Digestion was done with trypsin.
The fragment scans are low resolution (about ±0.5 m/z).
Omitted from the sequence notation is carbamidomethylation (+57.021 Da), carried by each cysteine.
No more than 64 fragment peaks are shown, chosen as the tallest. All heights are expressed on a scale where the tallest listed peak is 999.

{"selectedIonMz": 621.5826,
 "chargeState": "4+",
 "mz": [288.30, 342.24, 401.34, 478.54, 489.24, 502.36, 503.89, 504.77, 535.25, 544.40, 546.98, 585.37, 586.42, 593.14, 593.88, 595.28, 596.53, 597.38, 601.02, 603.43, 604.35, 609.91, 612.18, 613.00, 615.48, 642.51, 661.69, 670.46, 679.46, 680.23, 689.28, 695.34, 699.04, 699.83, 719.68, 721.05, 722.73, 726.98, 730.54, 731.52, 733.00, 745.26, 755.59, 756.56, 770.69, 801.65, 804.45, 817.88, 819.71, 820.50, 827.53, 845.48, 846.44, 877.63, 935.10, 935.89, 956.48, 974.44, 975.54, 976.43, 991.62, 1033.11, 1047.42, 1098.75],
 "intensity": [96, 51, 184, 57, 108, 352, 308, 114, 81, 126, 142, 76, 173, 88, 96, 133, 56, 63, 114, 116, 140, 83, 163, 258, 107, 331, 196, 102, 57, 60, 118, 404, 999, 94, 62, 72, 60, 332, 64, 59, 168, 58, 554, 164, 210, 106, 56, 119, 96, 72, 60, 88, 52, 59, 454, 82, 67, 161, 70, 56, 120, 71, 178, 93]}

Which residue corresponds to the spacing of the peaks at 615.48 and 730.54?
A residue mass of 115.03, that of aspartate (D), matches the observed gap of 115.06.

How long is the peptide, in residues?
Its length is 20 residues.

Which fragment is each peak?
288.30 y2, 401.34 y3, 502.36 y4, 615.48 y5, 730.54 y6, 845.48 y7, 974.44 y8, 544.40 y9 2+, 601.02 y10 2+, 722.73 y12 2+, 642.51 b10 2+, 699.04 b11 2+, 755.59 b12 2+, 877.63 b14 2+, 935.10 b15 2+, 991.62 b16 2+, 661.69 b16 3+, 695.34 b17 3+, 1098.75 b18 2+, 733.00 b18 3+, 770.69 b19 3+, 597.38 y5-H2O, 827.53 y7-H2O, 956.48 y8-H2O, 1033.11 b17-H2O 2+, 846.44 y7 isotope, 975.54 y8 isotope

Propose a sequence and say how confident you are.
KREEQQIQDQIIEDDLTLIR
Probability: 99%

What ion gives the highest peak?
Identity of m/z 699.04: b11 2+ - the first 11 residues (KREEQQIQDQI), charge 2+.